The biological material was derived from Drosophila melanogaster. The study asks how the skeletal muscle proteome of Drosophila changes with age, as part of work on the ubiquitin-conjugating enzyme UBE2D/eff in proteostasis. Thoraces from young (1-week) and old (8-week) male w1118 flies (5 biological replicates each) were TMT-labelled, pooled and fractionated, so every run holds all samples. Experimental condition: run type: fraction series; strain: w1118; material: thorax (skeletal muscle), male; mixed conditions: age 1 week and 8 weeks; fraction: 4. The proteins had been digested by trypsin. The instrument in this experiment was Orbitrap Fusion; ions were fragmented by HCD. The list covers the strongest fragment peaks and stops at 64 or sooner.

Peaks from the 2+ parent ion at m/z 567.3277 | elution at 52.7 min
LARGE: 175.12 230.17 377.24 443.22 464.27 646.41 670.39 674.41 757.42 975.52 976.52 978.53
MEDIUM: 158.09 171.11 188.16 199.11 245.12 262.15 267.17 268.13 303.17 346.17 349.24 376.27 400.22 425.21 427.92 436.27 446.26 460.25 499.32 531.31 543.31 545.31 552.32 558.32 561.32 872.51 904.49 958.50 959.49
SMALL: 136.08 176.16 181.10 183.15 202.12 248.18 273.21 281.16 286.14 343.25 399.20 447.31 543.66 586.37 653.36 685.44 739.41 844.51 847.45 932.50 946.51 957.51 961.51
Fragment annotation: 175.12 is y(1) +R | 262.15 is y(2) +S | 460.25 is y(4) +PT | 670.39 is y(6) +PI | 757.42 is y(7) +S | 377.24 is b(1) +(tmt)-F | 464.27 is b(2) +S | 561.32 is b(3) +P | 674.41 is b(4) +I | 872.51 is b(6) +PT | 158.09 is y(1)-NH3 | 245.12 is y(2)-NH3 | 346.17 is y(3)-NH3 | 443.22 is y(4)-NH3 | 653.36 is y(6)-NH3 | 739.41 is y(7)-H2O | 446.26 is b(2)-H2O | 543.31 is b(3)-H2O | 349.24 is a(1) | 436.27 is a(2) | 646.41 is a(4) | 844.51 is a(6) | 558.32 is prec-H2O^2+ | 171.11 is internal-PT-CO | 181.10 is internal-PT-H2O | 199.11 is internal-PT | 268.13 is internal-PTS-H2O | 286.14 is internal-PTS | 230.17 is cleaved tag
Peptide: (tmt)-FSPIPTSR, probability 99%
Molecular formula: C49[13C]4H85N12[15N]O14
Precursor mass error: -3.1 ppm
Cleavages seen: 6 of 7
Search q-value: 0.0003
Source protein: Crossveinless d (cv-d, Q9VF24)
Position in protein: 1160-1167
Stretches of unproven order: P5-T6